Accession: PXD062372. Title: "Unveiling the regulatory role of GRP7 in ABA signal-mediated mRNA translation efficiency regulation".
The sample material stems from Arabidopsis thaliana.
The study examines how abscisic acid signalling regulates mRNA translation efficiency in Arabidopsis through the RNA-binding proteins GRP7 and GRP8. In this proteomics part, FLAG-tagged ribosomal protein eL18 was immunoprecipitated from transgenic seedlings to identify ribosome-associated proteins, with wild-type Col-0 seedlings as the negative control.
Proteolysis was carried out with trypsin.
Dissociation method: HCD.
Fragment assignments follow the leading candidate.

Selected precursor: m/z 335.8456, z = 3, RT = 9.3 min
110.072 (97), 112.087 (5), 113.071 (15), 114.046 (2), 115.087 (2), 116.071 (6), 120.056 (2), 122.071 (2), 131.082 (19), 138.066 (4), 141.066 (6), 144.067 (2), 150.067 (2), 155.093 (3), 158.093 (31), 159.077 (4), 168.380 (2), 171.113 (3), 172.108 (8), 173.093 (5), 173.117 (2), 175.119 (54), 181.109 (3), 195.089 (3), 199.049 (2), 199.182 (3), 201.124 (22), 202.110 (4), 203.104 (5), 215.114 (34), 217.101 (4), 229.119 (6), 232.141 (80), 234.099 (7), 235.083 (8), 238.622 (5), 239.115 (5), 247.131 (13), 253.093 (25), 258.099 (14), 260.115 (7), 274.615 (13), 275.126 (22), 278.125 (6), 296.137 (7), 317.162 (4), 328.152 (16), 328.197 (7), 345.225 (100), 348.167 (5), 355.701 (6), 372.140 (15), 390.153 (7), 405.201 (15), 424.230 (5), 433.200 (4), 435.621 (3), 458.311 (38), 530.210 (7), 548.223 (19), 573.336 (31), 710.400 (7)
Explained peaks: 175.119: y(1) +R; 232.141: y(2) +G; 345.225: y(3) +I; 173.117: y(3)^2+; 458.311: y(4) +I; 573.336: y(5) +D; 710.400: y(6) +H; 355.701: y(6)^2+; 424.230: y(7)^2+ +H; 159.077: b(2) +GT; 296.137: b(3) +H; 433.200: b(4) +H; 217.101: b(4)^2+; 548.223: b(5) +D; 274.615: b(5)^2+; 158.093: y(1)-17; 215.114: y(2)-17; 328.197: y(3)-17; 141.066: b(2)-18; 278.125: b(3)-18; 530.210: b(5)-18; 131.082: a(2); 405.201: a(4); 171.113: internal-IG; 201.124: internal-DI-28; 229.119: internal-DI; 239.115: internal-TH; 247.131: internal-HH-28; 253.093: internal-HD; 275.126: internal-HH; 390.153: internal-HHD; 110.072: immonium H; 112.087: immonium R-17
Plausible peptides: {"GTHHDIIGR": "99%"}
PTMs: none
Formula: C42H68N16O13
Precursor mass error: -0.2 ppm
Matched intensity: 82%
Cleavages seen: 7 of 8
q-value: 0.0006
Residues whose order the peaks leave open: G1-T2